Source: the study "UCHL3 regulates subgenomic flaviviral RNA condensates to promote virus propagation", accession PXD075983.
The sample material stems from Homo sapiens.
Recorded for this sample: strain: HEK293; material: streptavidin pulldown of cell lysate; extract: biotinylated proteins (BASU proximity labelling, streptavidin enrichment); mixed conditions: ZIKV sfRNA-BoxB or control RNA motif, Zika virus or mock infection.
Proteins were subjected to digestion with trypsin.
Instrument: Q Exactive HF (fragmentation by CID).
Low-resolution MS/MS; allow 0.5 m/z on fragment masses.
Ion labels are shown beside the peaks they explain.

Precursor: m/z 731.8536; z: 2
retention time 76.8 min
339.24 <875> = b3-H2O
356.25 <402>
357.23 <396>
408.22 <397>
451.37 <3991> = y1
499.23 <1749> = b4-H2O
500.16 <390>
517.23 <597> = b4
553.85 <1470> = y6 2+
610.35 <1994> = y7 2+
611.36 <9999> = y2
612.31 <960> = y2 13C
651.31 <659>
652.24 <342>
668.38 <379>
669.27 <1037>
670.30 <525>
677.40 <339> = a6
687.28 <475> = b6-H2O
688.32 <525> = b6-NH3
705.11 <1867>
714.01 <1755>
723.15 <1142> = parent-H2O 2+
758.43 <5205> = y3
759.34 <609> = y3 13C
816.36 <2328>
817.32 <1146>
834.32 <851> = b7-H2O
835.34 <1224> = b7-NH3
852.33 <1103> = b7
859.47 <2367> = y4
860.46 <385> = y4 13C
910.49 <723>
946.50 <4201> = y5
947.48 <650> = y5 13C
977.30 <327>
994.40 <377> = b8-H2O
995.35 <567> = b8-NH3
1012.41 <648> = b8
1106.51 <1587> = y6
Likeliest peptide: ENLC[Carbamidomethyl]STFC[Carbamidomethyl]K[TMTpro] (confident)
PTMs: carbamidomethylation on C4, carbamidomethylation on C8 and a TMTpro tag on K9; Error: +0.7 ppm; Cleavages seen: 7 of 8; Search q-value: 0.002; Neutral mass: 1461.693 Da; Residues the ladder does not order: E1-N2